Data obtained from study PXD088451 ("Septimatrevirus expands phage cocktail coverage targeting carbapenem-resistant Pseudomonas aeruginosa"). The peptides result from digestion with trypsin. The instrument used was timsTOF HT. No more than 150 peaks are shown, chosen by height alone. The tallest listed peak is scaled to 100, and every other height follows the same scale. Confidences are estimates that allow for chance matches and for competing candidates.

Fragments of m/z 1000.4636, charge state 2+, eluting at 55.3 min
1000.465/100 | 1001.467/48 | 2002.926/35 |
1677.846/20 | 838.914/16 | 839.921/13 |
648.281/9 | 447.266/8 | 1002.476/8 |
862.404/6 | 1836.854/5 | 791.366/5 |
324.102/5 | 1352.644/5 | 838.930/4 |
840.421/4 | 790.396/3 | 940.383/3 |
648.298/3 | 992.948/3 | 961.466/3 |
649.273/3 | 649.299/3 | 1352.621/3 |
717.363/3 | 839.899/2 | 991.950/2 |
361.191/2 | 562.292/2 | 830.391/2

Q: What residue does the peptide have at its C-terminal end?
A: That is arginine (R).

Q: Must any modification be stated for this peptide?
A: Yes. What should be reported: carbamidomethylation on C2.

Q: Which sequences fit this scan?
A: YC(+57.02)PAGVYEVVANDDGSKR, 99%

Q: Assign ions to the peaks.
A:
* 324.102 = b2
* 447.266 = y4
* 562.292 = y5
* 648.281 = b6
* 717.363 = y13-H2O 2+
* 790.396 = y15 2+
* 791.366 = y7
* 830.391 = y16-NH3 2+
* 838.914 = y16 2+
* 862.404 = y8
* 940.383 = b8
* 961.466 = y9
* 991.950 = precursor-NH3 2+
* 1000.465 = precursor 2+
* 1352.644 = y12
* 1836.854 = y17

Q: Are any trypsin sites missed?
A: Missed sites: 1, after K17.